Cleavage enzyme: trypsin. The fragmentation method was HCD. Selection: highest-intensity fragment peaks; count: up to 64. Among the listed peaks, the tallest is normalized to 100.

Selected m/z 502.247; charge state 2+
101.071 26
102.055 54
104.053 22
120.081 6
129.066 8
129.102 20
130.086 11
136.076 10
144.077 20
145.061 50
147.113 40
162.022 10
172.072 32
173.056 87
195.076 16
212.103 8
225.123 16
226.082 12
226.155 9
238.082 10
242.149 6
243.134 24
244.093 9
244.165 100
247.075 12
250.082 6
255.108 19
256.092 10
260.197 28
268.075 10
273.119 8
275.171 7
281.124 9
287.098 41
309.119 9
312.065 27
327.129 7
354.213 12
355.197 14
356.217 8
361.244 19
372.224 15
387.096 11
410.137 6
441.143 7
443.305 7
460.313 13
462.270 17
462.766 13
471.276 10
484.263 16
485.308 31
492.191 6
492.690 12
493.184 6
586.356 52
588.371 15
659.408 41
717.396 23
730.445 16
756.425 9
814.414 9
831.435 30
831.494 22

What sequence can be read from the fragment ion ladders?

The uncharged mass of the precursor at m/z 502.247 (2+) is 1002.479 Da.

y-ion ladder, read starting at the C-terminus, from H2O plus a proton (19.018):
y1 147.113: +128.095 = K
y2 244.165: +97.052 = P
y3 372.224: +128.059 = Q
y4 485.308: +113.084 = L/I
y5 586.356: +101.048 = T
y6 717.396: +131.040 = M
y7 831.435: +114.039 = N
From the final y ion to the full peptide (MH+): 172.05 = possibly D + G (order not shown)

b series | from N-terminus | start H+ (1.007):
b ion 173.056: +172.049 = possibly D + G (order not shown)
b ion 287.098: +114.042 = N

So far the sequence reads [172.049]NMTLQPK, with masses in place of the unread parts. Read L as L or I.

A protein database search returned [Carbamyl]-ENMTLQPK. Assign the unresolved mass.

172.049: [Carbamyl]-E, 172.048 by calculation
The whole peptide comes to 1002.480 Da, against 1002.479 measured.

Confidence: 0.99
Peak identities: y1 at 147.11, y2 at 244.17, y3 at 372.22, y4 at 485.31, y5 at 586.36, y6 at 717.40, y7 at 831.44, b1 at 173.06, b2 at 287.10, y1-H2O at 129.10, y1-NH3 at 130.09, y2-H2O at 226.16, y3-H2O at 354.21, y3-NH3 at 355.20, y7-NH3 at 814.41, a1 at 145.06, int. LQ at 242.15, Imm-Q at 101.07, Imm-E at 102.06, Imm-M at 104.05